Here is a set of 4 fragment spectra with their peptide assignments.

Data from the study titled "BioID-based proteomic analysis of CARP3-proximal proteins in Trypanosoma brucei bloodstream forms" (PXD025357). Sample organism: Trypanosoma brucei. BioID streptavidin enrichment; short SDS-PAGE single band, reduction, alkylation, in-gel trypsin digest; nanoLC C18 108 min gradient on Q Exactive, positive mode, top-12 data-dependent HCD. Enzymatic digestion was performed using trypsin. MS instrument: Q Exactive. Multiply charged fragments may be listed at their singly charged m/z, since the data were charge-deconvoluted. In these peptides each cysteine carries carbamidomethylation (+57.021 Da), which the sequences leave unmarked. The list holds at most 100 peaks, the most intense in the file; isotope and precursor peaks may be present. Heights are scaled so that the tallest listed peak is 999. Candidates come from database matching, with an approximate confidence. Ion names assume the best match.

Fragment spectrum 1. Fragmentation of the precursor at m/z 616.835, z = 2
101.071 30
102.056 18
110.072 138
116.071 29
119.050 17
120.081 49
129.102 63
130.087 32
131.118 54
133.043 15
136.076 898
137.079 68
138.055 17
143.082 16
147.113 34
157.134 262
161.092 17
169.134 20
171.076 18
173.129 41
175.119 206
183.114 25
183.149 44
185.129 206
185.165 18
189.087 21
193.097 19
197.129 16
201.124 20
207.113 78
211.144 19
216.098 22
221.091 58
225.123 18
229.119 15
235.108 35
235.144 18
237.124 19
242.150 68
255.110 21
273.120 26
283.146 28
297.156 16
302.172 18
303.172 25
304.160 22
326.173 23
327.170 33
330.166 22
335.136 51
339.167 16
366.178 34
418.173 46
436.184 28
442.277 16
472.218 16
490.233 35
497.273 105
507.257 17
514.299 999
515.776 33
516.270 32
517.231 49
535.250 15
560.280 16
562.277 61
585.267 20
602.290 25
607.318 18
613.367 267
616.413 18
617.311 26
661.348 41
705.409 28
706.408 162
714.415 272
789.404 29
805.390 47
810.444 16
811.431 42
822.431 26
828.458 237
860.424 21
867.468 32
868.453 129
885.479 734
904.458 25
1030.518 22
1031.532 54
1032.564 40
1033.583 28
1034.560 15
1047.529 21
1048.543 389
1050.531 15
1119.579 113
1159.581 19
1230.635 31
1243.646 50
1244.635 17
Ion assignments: y1+ = 175.119, y2+ = 304.160, y4+ = 514.299, y5+ = 613.367, y6+ = 714.415, y7+ = 828.458, y8+ = 885.479, y9+ = 1048.543, y10+ = 1119.579, b2+ = 185.129, y4-NH3+ = 497.273, y7-H2O+ = 810.444, y7-NH3+ = 811.431, y8-H2O+ = 867.468, y8-NH3+ = 868.453, b6-H2O+ = 602.290, a2+ = 157.134, internal VP-CO = 169.134, internal TV-CO = 173.129, internal TV-H2O = 183.114, internal PL-CO = 183.149, internal YG-CO = 193.097, internal VP = 197.129, internal TV = 201.124, internal AY-CO = 207.113, internal PL = 211.144, internal NT = 216.098, internal YG = 221.091, internal AY = 235.108, internal GNT-H2O = 255.110, internal GNT = 273.120, internal YGN = 335.136, internal YGNT = 436.184, Imm-E = 102.056, Imm-Y = 136.076, Imm-Y iso1 = 137.079
Leading candidate: LAYGNTVPLER [near certain, 99%]

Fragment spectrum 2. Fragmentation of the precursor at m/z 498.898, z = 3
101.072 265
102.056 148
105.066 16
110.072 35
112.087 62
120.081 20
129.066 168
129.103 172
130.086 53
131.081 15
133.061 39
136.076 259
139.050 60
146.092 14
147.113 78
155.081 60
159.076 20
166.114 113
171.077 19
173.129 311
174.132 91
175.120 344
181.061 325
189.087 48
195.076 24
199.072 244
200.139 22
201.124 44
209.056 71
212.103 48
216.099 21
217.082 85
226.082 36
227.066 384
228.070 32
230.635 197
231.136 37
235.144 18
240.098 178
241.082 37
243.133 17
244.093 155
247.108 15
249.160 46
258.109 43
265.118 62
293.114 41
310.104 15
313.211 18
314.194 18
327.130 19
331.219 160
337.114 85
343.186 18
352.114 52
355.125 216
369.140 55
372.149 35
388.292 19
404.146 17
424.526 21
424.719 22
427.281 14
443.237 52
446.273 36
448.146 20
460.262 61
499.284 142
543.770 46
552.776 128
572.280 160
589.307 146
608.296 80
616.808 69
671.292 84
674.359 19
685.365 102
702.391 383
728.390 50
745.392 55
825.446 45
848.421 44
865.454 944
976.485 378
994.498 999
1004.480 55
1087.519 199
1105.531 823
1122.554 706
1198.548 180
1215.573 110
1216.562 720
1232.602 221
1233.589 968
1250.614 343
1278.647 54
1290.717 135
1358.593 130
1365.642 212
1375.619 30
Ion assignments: y1+ = 175.120, y2+ = 331.219, y2++ = 166.114, y3+ = 460.262, y3++ = 230.635, y4+ = 589.307, y5+ = 702.391, y6+ = 865.454, y7+ = 994.498, y8+ = 1122.554, y9+ = 1250.614, y10+ = 1365.642, y2-H2O+ = 313.211, y2-NH3+ = 314.194, y3-NH3+ = 443.237, y4-NH3+ = 572.280, y5-NH3+ = 685.365, y5-NH3++ = 343.186, y6-NH3+ = 848.421, y6-NH3++ = 424.719, y7-H2O+ = 976.485, y8-NH3+ = 1105.531, y8-H2O++ = 552.776, y9-H2O+ = 1232.602, y9-NH3+ = 1233.589, y9-H2O++ = 616.808, b2-H2O+ = 227.066, b3-H2O+ = 355.125, a1+ = 102.056, a2+ = 217.082, internal DQ-CO = 216.099, internal QE-H2O = 240.098, internal LE = 243.133, internal DQ = 244.093, internal QE = 258.109, internal EY-CO = 265.118, internal EY = 293.114, internal DQQ = 372.149, Imm-Q = 101.072, Imm-R-NH3 = 112.087, Imm-Y = 136.076, b2-H2O+ iso1 = 228.070, y3++ iso1 = 231.136
Leading candidate: EDQQEYLEERR [near certain, 99%]

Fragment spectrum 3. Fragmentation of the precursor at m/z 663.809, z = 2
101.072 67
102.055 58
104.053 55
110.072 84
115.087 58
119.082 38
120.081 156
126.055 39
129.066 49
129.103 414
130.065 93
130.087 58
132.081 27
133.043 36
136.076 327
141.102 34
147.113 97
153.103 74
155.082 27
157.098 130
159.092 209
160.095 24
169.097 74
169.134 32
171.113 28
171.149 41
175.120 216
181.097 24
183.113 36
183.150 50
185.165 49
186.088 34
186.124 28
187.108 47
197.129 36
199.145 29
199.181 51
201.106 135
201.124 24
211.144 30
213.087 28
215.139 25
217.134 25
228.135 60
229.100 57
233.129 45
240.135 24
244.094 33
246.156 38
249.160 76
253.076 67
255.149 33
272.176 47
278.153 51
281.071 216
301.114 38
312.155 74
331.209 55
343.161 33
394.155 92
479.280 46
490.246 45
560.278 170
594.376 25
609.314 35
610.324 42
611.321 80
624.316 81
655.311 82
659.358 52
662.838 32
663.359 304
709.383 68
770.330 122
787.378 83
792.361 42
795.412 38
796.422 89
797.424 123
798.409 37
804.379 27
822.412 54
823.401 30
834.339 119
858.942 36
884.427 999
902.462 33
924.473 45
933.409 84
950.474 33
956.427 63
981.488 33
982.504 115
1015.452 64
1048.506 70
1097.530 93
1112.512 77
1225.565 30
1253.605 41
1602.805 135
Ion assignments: y1+ = 175.120, y6+ = 624.316, y7+ = 787.378, y8+ = 884.427, y9+ = 1015.452, y10+ = 1112.512, b3+ = 312.155, a2+ = 187.108, prec-NH3++ = 655.311, Imm-M = 104.053, Imm-F = 120.081, Imm-Y = 136.076
Leading candidate: VDPMPYGTSGFR [near certain, 99%]

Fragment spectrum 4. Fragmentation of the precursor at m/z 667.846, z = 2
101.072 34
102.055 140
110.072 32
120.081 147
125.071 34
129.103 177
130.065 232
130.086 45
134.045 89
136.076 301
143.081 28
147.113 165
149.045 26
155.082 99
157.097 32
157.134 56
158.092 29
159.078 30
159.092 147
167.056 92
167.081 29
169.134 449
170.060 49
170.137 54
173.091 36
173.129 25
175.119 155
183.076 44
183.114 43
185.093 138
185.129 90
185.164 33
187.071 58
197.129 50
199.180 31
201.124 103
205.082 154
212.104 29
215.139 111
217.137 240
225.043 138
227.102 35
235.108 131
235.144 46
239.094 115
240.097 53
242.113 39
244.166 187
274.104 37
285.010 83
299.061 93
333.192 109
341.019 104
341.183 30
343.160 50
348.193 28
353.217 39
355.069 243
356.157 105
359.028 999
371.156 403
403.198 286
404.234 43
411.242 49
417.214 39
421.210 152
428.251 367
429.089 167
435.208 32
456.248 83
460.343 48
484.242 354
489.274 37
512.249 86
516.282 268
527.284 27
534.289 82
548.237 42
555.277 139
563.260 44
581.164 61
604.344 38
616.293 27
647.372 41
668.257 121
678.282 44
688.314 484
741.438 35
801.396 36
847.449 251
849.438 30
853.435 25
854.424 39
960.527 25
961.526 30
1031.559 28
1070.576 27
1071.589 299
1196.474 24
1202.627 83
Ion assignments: y1+ = 134.045, y2+ = 205.082, y7+ = 688.314, y8+ = 801.396, b2+ = 201.124, b5+ = 534.289, b6+ = 647.372, y2-H2O+ = 187.071, y9-H2O+ = 854.424, b2-H2O+ = 183.114, b5-H2O+ = 516.282, a2+ = 173.129, Imm-E = 102.055, Imm-Y = 136.076
Leading candidate: LSVYAIPSGEIAD [very likely, 90%]